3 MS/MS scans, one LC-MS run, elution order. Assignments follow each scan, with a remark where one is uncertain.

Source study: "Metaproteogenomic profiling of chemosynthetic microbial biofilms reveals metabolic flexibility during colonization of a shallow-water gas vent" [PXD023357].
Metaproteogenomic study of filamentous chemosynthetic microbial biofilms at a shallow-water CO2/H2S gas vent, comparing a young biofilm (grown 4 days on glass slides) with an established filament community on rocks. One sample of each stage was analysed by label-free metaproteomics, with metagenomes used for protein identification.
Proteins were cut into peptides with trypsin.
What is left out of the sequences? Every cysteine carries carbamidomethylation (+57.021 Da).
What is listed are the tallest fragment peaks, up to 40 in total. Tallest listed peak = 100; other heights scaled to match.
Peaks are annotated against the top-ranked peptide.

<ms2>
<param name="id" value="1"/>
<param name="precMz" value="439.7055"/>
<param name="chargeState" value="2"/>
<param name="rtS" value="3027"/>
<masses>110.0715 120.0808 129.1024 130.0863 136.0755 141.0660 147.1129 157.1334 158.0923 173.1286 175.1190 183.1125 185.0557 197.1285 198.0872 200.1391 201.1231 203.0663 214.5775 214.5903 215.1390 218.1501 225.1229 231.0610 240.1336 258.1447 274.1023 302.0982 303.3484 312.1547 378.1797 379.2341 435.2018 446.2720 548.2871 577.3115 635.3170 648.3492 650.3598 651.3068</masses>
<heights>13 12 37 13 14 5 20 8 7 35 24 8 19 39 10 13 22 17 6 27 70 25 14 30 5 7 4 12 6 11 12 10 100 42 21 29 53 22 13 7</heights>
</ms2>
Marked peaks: 446.2720: y4, 231.0610: b2, 577.3115: y5, 175.1190: y1, 648.3492: y6, 203.0663: a2, 302.0982: b3, 158.0923: y1-NH3, 274.1023: a3
Match: DDAMSLAR
Confidence: favoured, 75%

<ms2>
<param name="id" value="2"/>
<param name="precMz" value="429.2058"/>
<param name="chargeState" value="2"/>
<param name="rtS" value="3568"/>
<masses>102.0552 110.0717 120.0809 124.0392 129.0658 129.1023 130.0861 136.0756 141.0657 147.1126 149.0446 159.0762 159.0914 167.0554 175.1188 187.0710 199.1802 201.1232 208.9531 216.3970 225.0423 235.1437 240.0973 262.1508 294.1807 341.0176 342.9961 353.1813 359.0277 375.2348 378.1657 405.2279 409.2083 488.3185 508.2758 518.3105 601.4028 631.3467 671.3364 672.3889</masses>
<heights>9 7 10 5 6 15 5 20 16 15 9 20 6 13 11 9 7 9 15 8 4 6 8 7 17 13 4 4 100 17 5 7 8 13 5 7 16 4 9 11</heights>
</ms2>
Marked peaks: 159.0762: a2, 136.0756: Y immonium, 294.1807: y2, 147.1126: y1, 129.1023: y1-H2O, 120.0809: F immonium, 671.3364: y5, 187.0710: b2, 102.0552: E immonium, 409.2083: y3, 508.2758: y4, 130.0861: y1-NH3, 378.1657: YVD internal
Match: GEYVDFK
Confidence: probable, 90%
Monoisotopic mass: 856.3967 Da

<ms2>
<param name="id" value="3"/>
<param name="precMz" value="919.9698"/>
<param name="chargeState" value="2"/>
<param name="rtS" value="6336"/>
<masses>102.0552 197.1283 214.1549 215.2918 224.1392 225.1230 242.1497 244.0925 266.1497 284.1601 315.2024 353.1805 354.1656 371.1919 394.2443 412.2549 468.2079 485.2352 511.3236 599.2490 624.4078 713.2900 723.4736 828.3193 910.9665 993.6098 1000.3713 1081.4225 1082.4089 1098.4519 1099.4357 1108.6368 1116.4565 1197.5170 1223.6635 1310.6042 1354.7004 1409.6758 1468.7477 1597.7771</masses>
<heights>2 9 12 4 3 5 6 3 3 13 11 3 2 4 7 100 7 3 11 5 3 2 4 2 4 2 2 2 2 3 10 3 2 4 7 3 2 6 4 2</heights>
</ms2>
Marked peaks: 412.2549: y4, 214.1549: a2, 511.3236: y5, 315.2024: y3, 1099.4357: b10-NH3, 197.1283: VP internal, 394.2443: y4-H2O, 242.1497: b2, 1409.6758: b13-H2O, 225.1230: b2-NH3, 723.4736: y7, 910.9665: precursor-H2O(2+), 1197.5170: b11-H2O, 1310.6042: b12-H2O, 624.4078: y6, 266.1497: PPA internal, 1098.4519: b10-H2O, 224.1392: b2-H2O, 1597.7771: y15, 1116.4565: b10
Match: QLDNMDDGNIVIVPPAK
Confidence: favoured, 65%
Runners-up: QLDNMDDGNVIIVPPAK (outside chance, 10%)
These differ by one swap of neighbours.